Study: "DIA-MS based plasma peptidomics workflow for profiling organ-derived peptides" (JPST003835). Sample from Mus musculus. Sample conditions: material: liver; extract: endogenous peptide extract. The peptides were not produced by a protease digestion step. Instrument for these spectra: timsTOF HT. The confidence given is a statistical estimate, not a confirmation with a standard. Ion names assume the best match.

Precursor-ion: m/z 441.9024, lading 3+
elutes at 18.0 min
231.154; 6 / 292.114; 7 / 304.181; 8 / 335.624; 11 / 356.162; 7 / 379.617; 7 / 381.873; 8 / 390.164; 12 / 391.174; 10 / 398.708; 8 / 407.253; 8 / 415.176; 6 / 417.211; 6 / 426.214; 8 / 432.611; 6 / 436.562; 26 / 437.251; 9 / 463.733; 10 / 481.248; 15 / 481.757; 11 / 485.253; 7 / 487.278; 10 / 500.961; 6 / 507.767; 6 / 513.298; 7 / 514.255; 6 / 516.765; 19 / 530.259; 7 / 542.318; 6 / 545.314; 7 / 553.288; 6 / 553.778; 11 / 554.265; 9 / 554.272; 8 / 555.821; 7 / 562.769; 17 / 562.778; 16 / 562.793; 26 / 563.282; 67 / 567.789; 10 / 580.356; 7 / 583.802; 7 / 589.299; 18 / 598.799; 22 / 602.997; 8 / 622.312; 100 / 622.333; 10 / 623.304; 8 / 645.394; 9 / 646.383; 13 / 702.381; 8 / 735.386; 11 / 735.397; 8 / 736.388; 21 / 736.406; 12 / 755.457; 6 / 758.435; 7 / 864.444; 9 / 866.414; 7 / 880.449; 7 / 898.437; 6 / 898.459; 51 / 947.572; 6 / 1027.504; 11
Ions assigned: 485.253 = y3; 622.312 = y4; 735.397 = y5; 898.459 = y6; 1027.504 = y7; 514.255 = y7++; 562.778 = y8++; 589.299 = b5; 702.381 = b6; 553.778 = y8-H2O++; 554.265 = y8-NH3++; 390.164 = int(PEY); 407.253 = int(LHR)
Proposed sequence: KAPEYLHRFY (0.99)
Modified residues: none | Theoretical neutral mass: 1322.6772 Da | Precursor error: +6.2 ppm | Explained intensity: 32% | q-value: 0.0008 | Protein's organism: Mus musculus | Order not shown by the fragments: K1-A2, R8-Y10